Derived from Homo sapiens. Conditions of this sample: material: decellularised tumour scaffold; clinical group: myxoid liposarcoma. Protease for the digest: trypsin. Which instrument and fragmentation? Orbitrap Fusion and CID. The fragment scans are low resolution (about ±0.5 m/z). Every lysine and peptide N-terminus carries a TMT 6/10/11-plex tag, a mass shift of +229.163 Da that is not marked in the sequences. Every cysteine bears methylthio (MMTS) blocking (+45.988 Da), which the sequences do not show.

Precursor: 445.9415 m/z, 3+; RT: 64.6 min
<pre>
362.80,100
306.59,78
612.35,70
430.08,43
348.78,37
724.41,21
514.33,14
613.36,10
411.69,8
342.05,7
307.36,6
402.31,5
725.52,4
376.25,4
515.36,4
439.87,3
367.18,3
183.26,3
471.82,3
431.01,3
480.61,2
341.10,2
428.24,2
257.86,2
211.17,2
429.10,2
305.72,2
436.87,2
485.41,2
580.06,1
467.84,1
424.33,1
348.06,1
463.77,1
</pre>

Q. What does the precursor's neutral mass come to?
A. First m/z − 1.00728, then × 3: 1334.803 Da.

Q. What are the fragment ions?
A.
402.31,y3
612.35,y5
367.18,b1
514.33,b2
257.86,b2++
724.41,b4
362.80,b4++
306.59,y5++ or b3++
411.69,y7++ or b5++
613.36,y5 iso1

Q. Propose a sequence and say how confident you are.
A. HFPIPLINR
Confidence in the match: near certain, 99%